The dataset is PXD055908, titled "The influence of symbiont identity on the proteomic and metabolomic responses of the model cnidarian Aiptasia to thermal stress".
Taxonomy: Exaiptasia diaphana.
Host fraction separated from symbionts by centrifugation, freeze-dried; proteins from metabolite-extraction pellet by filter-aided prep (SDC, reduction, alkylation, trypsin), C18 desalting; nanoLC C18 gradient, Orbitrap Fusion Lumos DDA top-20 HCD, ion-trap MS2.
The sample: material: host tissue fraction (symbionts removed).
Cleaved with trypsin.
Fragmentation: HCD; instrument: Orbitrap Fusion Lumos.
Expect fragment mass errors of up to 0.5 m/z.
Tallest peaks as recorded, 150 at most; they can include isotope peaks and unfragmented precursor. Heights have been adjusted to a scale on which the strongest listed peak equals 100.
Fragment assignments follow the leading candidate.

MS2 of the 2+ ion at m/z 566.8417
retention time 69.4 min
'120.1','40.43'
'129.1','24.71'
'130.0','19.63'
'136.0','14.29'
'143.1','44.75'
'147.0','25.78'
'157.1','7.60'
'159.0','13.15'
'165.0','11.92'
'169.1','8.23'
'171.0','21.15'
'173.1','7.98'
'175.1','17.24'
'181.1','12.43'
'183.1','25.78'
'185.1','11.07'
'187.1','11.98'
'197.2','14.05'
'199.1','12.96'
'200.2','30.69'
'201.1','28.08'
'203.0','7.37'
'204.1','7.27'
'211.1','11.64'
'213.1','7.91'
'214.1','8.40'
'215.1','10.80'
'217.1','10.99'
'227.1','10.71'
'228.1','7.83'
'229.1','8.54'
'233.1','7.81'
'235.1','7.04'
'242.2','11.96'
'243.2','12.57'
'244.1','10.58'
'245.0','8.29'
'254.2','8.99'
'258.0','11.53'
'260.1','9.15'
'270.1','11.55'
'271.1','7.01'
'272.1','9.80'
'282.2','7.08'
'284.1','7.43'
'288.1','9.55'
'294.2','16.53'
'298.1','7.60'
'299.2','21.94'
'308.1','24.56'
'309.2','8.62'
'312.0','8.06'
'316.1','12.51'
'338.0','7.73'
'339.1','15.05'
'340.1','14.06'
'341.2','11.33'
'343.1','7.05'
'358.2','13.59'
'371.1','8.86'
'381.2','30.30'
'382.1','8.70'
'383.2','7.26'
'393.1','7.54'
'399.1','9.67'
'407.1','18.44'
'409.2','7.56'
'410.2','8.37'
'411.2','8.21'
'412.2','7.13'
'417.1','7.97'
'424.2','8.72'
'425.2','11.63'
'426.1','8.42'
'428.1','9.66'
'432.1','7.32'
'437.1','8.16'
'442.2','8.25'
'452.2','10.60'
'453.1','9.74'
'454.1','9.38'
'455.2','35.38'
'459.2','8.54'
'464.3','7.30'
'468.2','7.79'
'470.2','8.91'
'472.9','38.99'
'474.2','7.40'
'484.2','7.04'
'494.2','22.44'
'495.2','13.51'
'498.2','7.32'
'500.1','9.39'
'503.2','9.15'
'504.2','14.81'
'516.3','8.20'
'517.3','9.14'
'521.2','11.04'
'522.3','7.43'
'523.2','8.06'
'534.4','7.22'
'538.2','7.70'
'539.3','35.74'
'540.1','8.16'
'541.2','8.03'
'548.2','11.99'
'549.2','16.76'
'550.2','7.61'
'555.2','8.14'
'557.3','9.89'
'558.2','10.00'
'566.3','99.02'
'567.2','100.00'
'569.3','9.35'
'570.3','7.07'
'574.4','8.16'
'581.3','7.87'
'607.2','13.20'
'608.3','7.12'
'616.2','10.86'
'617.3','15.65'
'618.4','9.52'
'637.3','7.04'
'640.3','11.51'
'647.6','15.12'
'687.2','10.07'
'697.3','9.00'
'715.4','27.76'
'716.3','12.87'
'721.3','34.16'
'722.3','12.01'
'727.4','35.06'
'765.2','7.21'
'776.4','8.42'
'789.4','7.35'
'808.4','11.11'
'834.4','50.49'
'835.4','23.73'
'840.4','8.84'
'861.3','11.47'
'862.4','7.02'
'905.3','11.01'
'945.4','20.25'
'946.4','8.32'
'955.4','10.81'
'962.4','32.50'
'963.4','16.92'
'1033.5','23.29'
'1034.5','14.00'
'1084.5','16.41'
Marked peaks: F immonium (120.1), y_1-H2O (129.1), a_2 (143.1), y_1 (147.0), b_2 (171.0), y_2 (294.2), b_3 (299.2), y_3 (381.2), y_3 isotope (382.1), b_4 (412.2), y_4 (494.2), y_5 (607.2), y_6 (721.3), y_6 isotope (722.3), y_7 (834.4), y_7 isotope (835.4), y_8 (962.4), y_8 isotope (963.4), y_9 (1033.5), y_9 isotope (1034.5)
Top hit: VAQLNLLSFK 99%
Chemical formula: C53H89N13O14
Theoretical neutral mass: 1131.6652 Da
Precursor error: +3.2 ppm
Source protein: Ran GTPase-activating protein 1-like (A0A913XQU9)
Position in protein: 19-28